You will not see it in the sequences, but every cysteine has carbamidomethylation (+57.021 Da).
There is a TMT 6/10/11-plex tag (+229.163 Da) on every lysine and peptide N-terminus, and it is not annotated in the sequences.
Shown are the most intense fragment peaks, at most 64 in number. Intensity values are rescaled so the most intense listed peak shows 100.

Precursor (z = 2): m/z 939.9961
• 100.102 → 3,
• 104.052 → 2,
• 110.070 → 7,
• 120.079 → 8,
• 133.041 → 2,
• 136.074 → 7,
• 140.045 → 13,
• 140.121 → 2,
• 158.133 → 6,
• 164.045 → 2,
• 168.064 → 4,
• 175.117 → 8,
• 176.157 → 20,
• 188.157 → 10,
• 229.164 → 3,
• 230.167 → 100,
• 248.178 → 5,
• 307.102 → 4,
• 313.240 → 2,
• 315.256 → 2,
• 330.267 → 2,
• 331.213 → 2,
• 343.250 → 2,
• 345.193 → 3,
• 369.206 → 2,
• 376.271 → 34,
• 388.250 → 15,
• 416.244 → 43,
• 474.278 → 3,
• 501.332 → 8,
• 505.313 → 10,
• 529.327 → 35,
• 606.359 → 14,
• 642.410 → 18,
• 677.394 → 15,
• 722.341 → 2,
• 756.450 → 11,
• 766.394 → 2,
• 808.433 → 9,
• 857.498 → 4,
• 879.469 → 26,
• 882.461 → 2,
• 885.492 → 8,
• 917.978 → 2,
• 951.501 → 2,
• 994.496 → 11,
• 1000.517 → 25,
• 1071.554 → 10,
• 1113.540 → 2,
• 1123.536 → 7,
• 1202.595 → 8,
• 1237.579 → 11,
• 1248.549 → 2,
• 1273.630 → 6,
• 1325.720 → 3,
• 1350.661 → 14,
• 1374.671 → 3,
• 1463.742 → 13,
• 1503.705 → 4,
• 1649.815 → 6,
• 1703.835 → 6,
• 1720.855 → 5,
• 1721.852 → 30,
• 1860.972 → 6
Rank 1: WLLNEDAMATEK
Chance of being right: 99%
Monoisotopic mass: 1877.9963 Da | Error: -9.9 ppm | Explained intensity: 71% | Bonds covered: 11 of 11 | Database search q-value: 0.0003 | Protein: Transaldolase (NEMVEDRAFT_v1g177058, A7RF51) | Protein positions: 286-297
Fragment matches:
104.052 → immonium M
230.167 → tag ion
376.271 → y1
388.250 → a1
416.244 → b1
501.332 → a2
505.313 → y2
529.327 → b2
606.359 → y3
642.410 → b3
677.394 → y4
756.450 → b4
808.433 → y5
857.498 → a5
879.469 → y6
885.492 → b5
994.496 → y7
1000.517 → b6
1071.554 → b7
1123.536 → y8
1202.595 → b8
1237.579 → y9
1273.630 → b9
1350.661 → y10
1374.671 → b10
1463.742 → y11
1503.705 → b11

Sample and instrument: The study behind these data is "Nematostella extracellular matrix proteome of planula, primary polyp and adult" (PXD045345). Sample origin: Nematostella vectensis. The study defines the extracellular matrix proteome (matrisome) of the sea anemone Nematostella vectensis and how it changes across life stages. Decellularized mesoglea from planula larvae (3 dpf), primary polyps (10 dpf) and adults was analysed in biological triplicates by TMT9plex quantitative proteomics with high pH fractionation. Conditions of this sample: material: decellularized mesoglea (extracellular matrix). Protein cleavage by trypsin. The instrument used was Q Exactive.